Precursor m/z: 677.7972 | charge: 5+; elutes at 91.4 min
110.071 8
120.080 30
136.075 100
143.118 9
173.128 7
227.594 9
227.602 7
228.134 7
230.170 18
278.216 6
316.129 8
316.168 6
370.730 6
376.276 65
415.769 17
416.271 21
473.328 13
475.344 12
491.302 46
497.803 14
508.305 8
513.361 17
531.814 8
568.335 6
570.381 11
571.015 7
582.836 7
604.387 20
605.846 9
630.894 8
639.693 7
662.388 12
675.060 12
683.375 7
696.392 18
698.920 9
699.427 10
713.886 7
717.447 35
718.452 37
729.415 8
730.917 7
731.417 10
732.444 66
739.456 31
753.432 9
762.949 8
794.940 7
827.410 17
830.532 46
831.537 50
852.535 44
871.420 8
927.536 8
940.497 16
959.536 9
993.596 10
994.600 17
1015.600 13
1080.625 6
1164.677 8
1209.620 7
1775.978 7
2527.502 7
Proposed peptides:
* (+229.16)-IVAPELYIAVGISGAIQHLAGM(+15.99)K(+229.16)DSK(+229.16) - 90%
Modified residues: a TMT 6/10/11-plex tag on the N-terminus, oxidation on M22, a TMT 6/10/11-plex tag on K23 and a TMT 6/10/11-plex tag on K26
Formula: C145[13C]12H261N34[15N]3O42S
Intensity explained: 38%
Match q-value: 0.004
Source protein: Electron transfer flavoprotein subunit alpha, mitochondrial (Etfa, Q99LC5)
Residues: 269-294
Neutral mass: 3383.950 Da
Assigned peaks:
Imm-H: 110.071
Imm-Y: 136.075
internal-AVG: 228.134
tag ion: 230.170
y1: 376.276
b3: 513.361
y7^2: 605.846
y14^3: 639.693
y8^2: 662.388
y16^3: 696.392
y9-CH4SO^2: 698.920
y9-CH4SO^2 M+1: 699.427
y17^3: 729.415
y9^2: 730.917
y9^2 M+1: 731.417
b5: 739.456
y10-CH4SO^2: 762.949
y10^2: 794.940
b6: 852.535
b7: 1015.600

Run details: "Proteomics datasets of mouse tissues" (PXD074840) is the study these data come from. Origin (species): Mus musculus. Recorded for this sample: strain: C57BL/6N; sex: male and female mixed in TMT set. The protein sample was treated with trypsin for digestion. The peptide ions were fragmented by HCD; the mass spectrometer was Orbitrap Exploris 240.